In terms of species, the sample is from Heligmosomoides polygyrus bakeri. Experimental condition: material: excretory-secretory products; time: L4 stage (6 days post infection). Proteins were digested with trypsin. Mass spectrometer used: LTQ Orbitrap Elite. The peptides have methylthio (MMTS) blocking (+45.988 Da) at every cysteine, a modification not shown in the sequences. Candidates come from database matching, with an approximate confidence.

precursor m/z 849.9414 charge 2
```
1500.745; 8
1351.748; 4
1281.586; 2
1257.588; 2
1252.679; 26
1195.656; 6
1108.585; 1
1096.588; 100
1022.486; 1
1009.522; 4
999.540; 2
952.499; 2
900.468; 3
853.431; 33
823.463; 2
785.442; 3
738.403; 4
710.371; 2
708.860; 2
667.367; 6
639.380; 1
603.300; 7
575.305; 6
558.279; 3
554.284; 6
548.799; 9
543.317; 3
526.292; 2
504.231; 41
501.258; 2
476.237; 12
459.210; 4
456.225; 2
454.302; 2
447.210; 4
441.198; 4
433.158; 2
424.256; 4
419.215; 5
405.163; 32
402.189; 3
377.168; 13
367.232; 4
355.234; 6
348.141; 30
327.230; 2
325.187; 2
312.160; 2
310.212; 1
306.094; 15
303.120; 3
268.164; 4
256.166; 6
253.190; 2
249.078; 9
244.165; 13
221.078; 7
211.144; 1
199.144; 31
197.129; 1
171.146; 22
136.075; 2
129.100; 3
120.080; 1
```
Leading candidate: VVCVGVPVDELLADPK, 0.99
Modifications: only the fixed ones
Molecular formula: C75H127N17O23S2
Explained intensity: 71%
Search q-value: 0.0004
Protein's organism: Heligmosomoides polygyrus
Residues whose order the peaks leave open: E10-L11, L12-D14, P15-K16
Labelled peaks: int. VP 197.129; b2 199.144; y2 244.165; int. VGV 256.166; int. CVG 306.094; b3 348.141; int. VCVG 405.163; a4 419.215; int. PVDE 441.198; b4 447.210; a5 476.237; b5 504.231; y5-NH3 526.292; y5 543.317; y10++ 548.799; int. PVDEL 554.284; a6 575.305; b6 603.300; y13-H2O++ 667.367; y7 785.442; y8 900.468; y9 999.540; y10 1096.588; y11 1195.656; y12 1252.679; y13 1351.748; y14 1500.745